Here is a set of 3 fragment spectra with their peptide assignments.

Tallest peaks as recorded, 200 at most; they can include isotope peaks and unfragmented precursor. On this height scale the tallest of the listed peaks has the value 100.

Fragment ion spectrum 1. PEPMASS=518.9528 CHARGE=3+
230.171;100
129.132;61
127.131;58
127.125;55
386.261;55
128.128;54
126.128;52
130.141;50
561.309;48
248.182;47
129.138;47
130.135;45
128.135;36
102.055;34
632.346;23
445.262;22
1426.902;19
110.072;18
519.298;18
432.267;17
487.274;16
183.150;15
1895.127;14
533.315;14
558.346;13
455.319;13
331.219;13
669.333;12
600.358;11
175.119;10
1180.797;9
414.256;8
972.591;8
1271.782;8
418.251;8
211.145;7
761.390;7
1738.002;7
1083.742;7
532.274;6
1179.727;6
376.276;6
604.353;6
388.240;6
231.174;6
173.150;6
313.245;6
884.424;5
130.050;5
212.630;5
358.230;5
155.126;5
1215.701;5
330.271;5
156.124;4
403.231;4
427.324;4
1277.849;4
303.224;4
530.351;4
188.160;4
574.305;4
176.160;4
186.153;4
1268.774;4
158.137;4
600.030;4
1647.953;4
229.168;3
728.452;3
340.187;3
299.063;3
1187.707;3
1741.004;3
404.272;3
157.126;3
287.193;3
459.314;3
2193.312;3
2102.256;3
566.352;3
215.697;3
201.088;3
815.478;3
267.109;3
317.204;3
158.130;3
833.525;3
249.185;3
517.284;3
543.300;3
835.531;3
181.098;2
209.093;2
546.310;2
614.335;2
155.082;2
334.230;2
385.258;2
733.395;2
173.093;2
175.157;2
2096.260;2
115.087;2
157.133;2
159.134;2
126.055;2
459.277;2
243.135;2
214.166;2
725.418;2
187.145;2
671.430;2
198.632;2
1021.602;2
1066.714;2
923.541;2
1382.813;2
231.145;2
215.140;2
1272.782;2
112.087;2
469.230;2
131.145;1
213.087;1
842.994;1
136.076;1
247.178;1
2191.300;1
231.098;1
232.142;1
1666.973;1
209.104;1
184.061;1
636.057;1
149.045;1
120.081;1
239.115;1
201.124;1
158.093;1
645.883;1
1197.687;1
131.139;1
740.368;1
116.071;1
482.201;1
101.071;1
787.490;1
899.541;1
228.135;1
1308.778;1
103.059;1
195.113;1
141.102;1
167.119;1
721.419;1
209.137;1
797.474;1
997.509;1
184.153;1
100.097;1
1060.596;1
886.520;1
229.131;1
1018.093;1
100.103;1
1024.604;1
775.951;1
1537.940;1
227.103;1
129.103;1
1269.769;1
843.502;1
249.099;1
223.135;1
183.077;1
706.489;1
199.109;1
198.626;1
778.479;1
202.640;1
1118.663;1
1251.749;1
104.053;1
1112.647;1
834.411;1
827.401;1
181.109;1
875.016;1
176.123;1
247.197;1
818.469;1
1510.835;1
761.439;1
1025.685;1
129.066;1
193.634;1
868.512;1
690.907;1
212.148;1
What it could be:
#1 [+229.1629]-SQLLGSAHEVQ[+0.9840]R: 90%
Backbone bonds with an ion: 10 of 11 | From protein: Spectrin alpha chain, non-erythrocytic 1 (SPTAN1, Q13813)
Annotated peaks: 101.07 imm(Q), 102.06 imm(E), 103.06 imm(E) 13C, 110.07 imm(H), 112.09 imm(R-NH3), 126.13 tag reporter, 127.13 tag reporter, 127.13 tag reporter, 128.13 tag reporter, 128.14 tag reporter, 129.13 tag reporter, 129.14 tag reporter, 130.14 tag reporter, 130.14 tag reporter, 131.14 tag reporter, 131.15 tag reporter, 158.09 y1-NH3, 175.12 y1, 176.12 y1 13C, 230.17 intact tag, 231.17 intact tag 13C, 317.20 b1, 403.23 y3, 445.26 b2, 530.35 a3, 532.27 y4, 558.35 b3, 669.33 y5, 671.43 b4, 728.45 b5, 740.37 y6, 787.49 a6, 797.47 b6-H2O, 815.48 b6, 827.40 y7, 868.51 b7-H2O, 884.42 y8, 886.52 b7, 997.51 y9

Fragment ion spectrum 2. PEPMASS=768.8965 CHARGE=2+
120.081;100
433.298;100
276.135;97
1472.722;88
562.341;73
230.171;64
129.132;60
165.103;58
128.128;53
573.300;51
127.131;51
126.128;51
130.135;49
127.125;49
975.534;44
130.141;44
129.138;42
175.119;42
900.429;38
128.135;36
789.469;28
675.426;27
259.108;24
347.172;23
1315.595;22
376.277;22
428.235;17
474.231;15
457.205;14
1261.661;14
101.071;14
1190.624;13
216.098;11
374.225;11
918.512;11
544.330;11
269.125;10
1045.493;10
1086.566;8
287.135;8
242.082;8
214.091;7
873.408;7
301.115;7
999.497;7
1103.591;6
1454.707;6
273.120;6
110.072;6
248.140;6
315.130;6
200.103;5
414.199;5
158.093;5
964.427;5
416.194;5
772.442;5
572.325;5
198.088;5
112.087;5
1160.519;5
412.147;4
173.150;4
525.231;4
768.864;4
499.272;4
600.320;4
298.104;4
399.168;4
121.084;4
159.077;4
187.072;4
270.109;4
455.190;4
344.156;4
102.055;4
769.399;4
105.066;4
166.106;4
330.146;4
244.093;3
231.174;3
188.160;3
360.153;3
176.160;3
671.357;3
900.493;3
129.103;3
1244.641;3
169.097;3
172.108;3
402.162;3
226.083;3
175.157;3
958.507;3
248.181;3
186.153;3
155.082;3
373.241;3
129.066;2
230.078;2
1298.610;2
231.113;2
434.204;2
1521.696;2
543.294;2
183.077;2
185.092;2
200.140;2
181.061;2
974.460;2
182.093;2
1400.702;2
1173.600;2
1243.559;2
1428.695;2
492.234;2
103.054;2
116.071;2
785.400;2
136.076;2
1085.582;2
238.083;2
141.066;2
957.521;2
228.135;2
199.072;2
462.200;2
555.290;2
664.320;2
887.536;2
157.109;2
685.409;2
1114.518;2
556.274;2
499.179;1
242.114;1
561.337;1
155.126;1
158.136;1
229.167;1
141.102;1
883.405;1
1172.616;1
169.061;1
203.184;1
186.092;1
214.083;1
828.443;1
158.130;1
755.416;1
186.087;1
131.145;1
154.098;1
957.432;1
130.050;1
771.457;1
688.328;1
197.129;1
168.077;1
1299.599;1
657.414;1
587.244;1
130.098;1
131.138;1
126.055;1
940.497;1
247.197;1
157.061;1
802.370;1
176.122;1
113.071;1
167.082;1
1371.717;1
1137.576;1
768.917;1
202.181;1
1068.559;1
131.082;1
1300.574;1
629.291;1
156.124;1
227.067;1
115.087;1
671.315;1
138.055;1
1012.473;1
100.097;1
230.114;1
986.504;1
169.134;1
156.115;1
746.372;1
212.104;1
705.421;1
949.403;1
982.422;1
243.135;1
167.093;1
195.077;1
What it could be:
#1 FQASQGENLEGK[+229.1629]: 99%
Backbone bonds with an ion: 10 of 11 | From protein: Pogo transposable element with ZNF domain (POGZ, Q7Z3K3)
Annotated peaks: 101.07 imm(Q), 102.06 imm(E), 120.08 imm(F), 121.08 imm(F) 13C, 126.13 tag reporter, 127.13 tag reporter, 127.13 tag reporter, 128.13 tag reporter, 128.14 tag reporter, 129.13 tag reporter, 129.14 tag reporter, 130.14 tag reporter, 130.14 tag reporter, 131.08 internal AS-CO, 131.14 tag reporter, 131.15 tag reporter, 141.07 internal AS-H2O, 158.09 internal QG-CO, 159.08 internal AS, 169.06 internal GE-H2O, 172.11 internal QA-CO, 186.09 internal QG, 187.07 internal GE, 198.09 internal SQ-H2O, 200.10 internal QA, 200.14 internal NL-CO, 216.10 internal SQ, 226.08 internal EN-H2O, 228.14 internal NL, 230.17 intact tag, 231.17 intact tag 13C, 243.14 internal LE, 244.09 internal EN, 248.14 a2, 259.11 b2-NH3, 269.13 internal QAS-H2O, 273.12 internal SQG, 276.14 b2, 287.14 internal QAS, 301.12 internal GEN, 315.13 internal QGE, 330.15 b3-NH3, 344.16 internal ASQG, 347.17 b3, 376.28 y1, 402.16 internal SQGE, 414.20 internal GENL, 416.19 b4-H2O, 433.30 y2, 434.20 b4, 543.29 y8-H2O^2+, 544.33 y3-H2O, 562.34 y3, 657.41 y4-H2O, 675.43 y4, 771.46 y5-H2O, 772.44 y5-NH3, 789.47 y5, 900.49 y6-H2O, 918.51 y6, 957.52 y7-H2O, 958.51 y7-NH3, 975.53 y7, 1085.58 y8-H2O, 1086.57 y8-NH3, 1103.59 y8, 1172.62 y9-H2O, 1173.60 y9-NH3, 1190.62 y9, 1244.64 y10-NH3, 1261.66 y10, 1371.72 y11-H2O

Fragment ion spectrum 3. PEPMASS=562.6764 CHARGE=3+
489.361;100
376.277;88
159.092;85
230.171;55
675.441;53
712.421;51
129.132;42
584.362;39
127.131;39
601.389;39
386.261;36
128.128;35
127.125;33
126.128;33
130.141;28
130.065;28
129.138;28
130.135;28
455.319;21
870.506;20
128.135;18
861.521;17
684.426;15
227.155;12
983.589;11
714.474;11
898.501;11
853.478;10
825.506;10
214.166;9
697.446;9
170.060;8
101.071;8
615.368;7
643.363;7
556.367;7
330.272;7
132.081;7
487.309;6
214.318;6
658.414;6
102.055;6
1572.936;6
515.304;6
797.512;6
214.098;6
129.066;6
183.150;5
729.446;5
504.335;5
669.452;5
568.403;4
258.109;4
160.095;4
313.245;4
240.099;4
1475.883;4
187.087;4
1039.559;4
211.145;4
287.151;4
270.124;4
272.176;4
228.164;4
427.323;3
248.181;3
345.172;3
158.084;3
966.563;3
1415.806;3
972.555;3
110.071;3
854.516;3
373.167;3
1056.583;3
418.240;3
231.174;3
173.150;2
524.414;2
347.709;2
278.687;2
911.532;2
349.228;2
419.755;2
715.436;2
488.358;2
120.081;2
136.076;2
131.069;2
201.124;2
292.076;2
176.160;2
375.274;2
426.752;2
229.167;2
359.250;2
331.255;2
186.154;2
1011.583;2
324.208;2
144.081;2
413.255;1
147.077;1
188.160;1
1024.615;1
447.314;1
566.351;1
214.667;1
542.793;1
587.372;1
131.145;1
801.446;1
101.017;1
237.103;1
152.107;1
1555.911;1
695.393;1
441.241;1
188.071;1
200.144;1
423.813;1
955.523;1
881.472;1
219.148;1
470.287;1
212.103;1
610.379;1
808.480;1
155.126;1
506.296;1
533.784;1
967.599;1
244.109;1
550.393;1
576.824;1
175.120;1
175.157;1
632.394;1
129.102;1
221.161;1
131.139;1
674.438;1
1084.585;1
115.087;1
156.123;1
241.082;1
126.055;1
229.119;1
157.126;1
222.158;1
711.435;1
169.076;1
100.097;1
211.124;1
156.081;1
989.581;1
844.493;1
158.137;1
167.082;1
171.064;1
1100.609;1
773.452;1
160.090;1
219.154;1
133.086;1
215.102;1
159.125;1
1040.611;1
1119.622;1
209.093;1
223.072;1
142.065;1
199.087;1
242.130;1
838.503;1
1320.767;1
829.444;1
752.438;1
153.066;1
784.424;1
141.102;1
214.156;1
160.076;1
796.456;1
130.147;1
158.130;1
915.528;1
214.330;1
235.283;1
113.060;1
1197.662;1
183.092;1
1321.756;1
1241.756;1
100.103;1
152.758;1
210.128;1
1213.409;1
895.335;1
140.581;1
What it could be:
#1 IPK[+229.1629]EQWWLK[+229.1629]: 99%
Backbone bonds with an ion: 8 of 8
Annotated peaks: 101.07 imm(Q), 102.06 imm(E), 126.13 tag reporter, 127.13 tag reporter, 127.13 tag reporter, 128.13 tag reporter, 128.14 tag reporter, 129.13 tag reporter, 129.14 tag reporter, 130.14 tag reporter, 130.14 tag reporter, 130.15 tag reporter, 131.14 tag reporter, 131.15 tag reporter, 159.09 imm(W), 183.15 a2, 211.15 b2, 230.17 intact tag, 231.17 intact tag 13C, 240.10 internal EQ-H2O, 258.11 internal EQ, 345.17 internal WW-CO, 349.23 b4^2+, 359.25 y1-NH3, 373.17 internal WW, 376.28 y1, 413.26 b5^2+, 427.32 internal PK[+229.1629]-CO, 455.32 internal PK[+229.1629], 487.31 internal K[+229.1629]E, 489.36 y2, 506.30 b6^2+, 550.39 b3-H2O, 566.35 internal PK[+229.1629]E-H2O, 568.40 b3, 584.36 internal PK[+229.1629]E, 615.37 internal K[+229.1629]EQ, 658.41 y3-NH3, 669.45 a4, 675.44 y3, 697.45 b4, 712.42 internal PK[+229.1629]EQ, 729.45 y7-H2O^2+, 797.51 a5, 801.45 internal K[+229.1629]EQW, 808.48 b5-NH3, 825.51 b5, 844.49 y4-NH3, 861.52 y4, 898.50 internal PK[+229.1629]EQW, 972.56 y5-NH3, 983.59 a6, 989.58 y5, 1011.58 b6, 1084.59 internal PK[+229.1629]EQWW, 1100.61 y6-H2O, 1197.66 b7, 1475.88 y7, 1555.91 y8-NH3, 1572.94 y8

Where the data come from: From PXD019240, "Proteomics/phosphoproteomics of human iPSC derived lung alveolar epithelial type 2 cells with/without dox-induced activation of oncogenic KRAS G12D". Source species: Homo sapiens. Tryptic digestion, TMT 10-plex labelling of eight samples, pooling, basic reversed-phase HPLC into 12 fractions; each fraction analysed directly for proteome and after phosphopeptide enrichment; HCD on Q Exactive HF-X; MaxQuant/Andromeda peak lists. Proteins were proteolysed with trypsin. Data were collected on Q Exactive HF-X. The software merged each recognised isotope cluster into one peak at charge 1.